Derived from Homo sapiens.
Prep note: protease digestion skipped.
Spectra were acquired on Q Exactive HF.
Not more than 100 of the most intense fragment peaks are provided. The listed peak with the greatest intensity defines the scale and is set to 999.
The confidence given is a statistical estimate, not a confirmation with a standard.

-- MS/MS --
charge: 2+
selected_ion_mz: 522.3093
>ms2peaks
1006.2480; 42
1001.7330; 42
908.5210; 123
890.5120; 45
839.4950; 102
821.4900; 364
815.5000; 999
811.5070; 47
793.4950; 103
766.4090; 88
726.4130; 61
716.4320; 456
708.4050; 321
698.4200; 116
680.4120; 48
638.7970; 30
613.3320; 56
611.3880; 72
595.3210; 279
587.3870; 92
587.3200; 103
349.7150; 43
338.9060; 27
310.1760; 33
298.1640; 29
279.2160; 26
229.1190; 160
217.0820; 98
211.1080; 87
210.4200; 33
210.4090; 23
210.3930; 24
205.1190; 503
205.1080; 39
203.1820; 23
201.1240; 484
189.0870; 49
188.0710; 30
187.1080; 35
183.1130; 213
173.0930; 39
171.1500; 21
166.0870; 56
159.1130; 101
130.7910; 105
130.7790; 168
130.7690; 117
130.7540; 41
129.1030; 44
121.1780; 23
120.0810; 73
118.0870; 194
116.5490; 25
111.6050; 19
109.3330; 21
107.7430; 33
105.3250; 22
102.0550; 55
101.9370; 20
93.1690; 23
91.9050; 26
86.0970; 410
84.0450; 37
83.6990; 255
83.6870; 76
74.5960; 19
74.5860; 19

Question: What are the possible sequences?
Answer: EVVERLLSV (high)

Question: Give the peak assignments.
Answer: 118.0870 [y1], 205.1190 [y2], 587.3870 [y5], 716.4320 [y6], 815.5000 [y7], 229.1190 [b2], 613.3320 [b5], 726.4130 [b6], 839.4950 [b7], 187.1080 [y2-H2O], 698.4200 [y6-H2O], 349.7150 [y6-H2O²⁺], 211.1080 [b2-H2O], 310.1760 [b3-H2O], 595.3210 [b5-H2O], 298.1640 [b5-H2O²⁺], 708.4050 [b6-H2O], 821.4900 [b7-H2O], 908.5210 [b8-H2O], 102.0550 [a1], 201.1240 [a2], 811.5070 [a7], 84.0450 [imm. E-H2O], 86.0970 [imm. L/I]

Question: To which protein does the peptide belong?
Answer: Inverted formin-2 (INF2, Q27J81), residues 336 to 344.